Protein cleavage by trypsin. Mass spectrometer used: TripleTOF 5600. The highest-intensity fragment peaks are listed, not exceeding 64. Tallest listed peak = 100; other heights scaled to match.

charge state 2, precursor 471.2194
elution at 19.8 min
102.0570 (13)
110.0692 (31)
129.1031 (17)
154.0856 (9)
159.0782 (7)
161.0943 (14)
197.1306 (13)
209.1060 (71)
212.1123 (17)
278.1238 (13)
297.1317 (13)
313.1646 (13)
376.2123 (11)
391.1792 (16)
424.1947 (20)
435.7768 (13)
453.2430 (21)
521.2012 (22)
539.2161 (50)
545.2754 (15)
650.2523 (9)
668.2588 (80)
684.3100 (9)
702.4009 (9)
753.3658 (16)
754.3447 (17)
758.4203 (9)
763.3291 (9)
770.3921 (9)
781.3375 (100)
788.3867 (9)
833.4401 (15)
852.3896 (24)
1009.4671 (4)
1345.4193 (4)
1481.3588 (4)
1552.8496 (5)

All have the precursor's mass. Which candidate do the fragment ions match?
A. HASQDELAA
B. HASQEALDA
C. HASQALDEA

(A)

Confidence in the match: confident
Marked peaks: 161.09: y2, 209.11: b2, 424.19: b4, 539.22: b5, 668.26: b6, 781.34: b7, 391.18: b7^2, 852.39: b8, 278.12: b3-H2O, 521.20: b5-H2O, 650.25: b6-H2O, 763.33: b7-H2O, 159.08: int AS, 110.07: H immonium